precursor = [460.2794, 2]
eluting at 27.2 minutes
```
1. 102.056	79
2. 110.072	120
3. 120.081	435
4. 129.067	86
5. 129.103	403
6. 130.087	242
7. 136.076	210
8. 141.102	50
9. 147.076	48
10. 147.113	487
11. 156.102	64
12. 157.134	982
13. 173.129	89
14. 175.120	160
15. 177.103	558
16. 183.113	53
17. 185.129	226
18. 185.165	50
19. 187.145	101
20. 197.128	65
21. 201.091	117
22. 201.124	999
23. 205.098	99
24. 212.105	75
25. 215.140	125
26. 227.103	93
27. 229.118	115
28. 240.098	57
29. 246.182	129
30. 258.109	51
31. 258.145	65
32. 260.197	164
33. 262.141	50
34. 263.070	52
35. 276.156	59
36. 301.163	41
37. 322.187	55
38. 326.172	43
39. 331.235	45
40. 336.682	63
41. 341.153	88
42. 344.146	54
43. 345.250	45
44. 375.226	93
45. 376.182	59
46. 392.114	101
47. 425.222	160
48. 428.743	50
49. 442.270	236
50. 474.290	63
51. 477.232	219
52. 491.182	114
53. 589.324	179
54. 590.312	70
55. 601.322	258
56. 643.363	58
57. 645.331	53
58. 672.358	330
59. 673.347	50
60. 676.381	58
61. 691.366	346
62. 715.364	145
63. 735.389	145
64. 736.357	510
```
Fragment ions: y1 +K 147.113; y2 +L 260.197; y3 +A 331.235; y1-H2O 129.103; y1-NH3 130.087
ID: TRALM[Oxidation]ALK
Estimated probability: 90%
Calculated mass: 918.5321 Da
Mass error: +13.2 ppm
Bond coverage: 3 of 7
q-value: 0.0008
Taxon: Homo sapiens
Further peaks fit a co-eluting peptide: ALM[Oxidation]DEVVK (2+, m/z 460.74): b2 185.129; y2 246.182; y3 345.250; y4 474.290; y5 589.324; y6 736.357

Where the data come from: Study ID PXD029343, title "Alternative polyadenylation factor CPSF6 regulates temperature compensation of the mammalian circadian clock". The sample under study is from Homo sapiens. Conditions of this sample: strain: U-2 OS; material: cells. Protease: trypsin. Spectra were recorded on Q Exactive HF using HCD fragmentation.